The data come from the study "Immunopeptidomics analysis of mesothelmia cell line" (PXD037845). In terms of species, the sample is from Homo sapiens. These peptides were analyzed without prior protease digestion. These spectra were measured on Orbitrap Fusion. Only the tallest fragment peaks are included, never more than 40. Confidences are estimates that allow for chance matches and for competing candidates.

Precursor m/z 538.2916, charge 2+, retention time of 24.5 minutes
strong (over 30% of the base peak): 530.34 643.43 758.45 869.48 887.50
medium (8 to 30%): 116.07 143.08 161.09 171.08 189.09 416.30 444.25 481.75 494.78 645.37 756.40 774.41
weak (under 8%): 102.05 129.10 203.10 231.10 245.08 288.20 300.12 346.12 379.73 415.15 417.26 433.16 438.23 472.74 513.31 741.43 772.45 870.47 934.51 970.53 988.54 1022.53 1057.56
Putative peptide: STEDINKRL, 99%
Formula: C44H78N14O17 | Calculated monoisotopic mass: 1074.5669 Da | Error: +1.6 ppm | Intensity explained: 80% | Bond coverage: 8 of 8 | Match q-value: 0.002 | Measured neutral mass: 1074.569 Da | Residues whose order the peaks leave open: none
Fragment assignments:
102.05,Imm-E
161.09,a2
171.08,b2-H2O
189.09,b2
203.10,internal-TE-CO
231.10,internal-TE
245.08,internal-ED
288.20,y2
300.12,b3-H2O
346.12,internal-TED
379.73,y6 2+
415.15,b4-H2O
416.30,y3
433.16,b4
444.25,y7 2+
472.74,b8 2+
494.78,y8 2+
513.31,y4-NH3
530.34,y4
643.43,y5
741.43,y6-NH3
758.45,y6
869.48,y7-H2O
870.47,y7-NH3
887.50,y7
970.53,y8-H2O
988.54,y8